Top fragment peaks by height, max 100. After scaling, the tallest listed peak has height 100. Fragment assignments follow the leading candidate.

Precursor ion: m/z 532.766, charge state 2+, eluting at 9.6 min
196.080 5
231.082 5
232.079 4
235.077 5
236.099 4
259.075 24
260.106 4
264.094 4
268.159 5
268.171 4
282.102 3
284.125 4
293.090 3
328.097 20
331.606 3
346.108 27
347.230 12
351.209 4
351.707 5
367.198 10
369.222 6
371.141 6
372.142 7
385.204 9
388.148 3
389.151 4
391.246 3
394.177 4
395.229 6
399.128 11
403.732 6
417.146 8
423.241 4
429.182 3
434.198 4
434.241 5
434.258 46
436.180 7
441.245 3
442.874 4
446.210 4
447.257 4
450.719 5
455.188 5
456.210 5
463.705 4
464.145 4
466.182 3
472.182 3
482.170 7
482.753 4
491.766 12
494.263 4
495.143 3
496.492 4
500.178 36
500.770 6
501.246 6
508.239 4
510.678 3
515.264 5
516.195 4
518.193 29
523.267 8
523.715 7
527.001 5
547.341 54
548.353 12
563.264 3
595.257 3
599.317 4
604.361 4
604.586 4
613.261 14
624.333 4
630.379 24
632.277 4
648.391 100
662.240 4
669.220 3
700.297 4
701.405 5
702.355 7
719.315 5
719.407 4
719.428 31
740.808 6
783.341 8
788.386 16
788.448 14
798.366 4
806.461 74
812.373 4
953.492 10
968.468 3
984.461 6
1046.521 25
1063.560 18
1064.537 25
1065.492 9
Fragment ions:
- y3, 347.230
- y4, 434.258
- y5, 547.341
- y6, 648.391
- y7, 719.428
- y8, 806.461
- y8++, 403.732
- y9, 953.492
- b2, 259.075
- b3, 346.108
- b4, 417.146
- b5, 518.193
- y6-H2O, 630.379
- y7-H2O, 701.405
- y7-H2O++, 351.209
- y7-NH3++, 351.707
- y8-H2O, 788.448
- y8-NH3++, 395.229
- b3-H2O, 328.097
- b4-H2O, 399.128
- b5-H2O, 500.178
- b6-H2O, 613.261
- b7-H2O, 700.297
- a2, 231.082
- a4, 389.151
- p-CH4SO++, 500.770
Top hit: [Glu->pyro-Glu]-EM[Oxidation]SATLSTVK
Reliability: 0.90
Close rivals: n/a
Modifications: cyclisation to pyroglutamate on the N-terminus and oxidation on M2; Chemical formula: C44H77N11O17S; Explained intensity: 58%; Protein match: Mucin-associated surface protein (MASP) (Amuc_0866, B2UQG4); Position in protein: 70-79; Order not fixed by the main ion series: T8-K10

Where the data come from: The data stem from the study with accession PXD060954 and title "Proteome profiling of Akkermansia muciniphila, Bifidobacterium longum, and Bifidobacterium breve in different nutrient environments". The sample originates from Akkermansia muciniphila ATCC BAA-835. Experimental condition: strain: ATCC BAA-835; treatment: monoculture; medium: BHI base medium; material: cell pellet; time: 24 h. Digestion of the proteins employed trypsin. Which instrument? timsTOF Pro.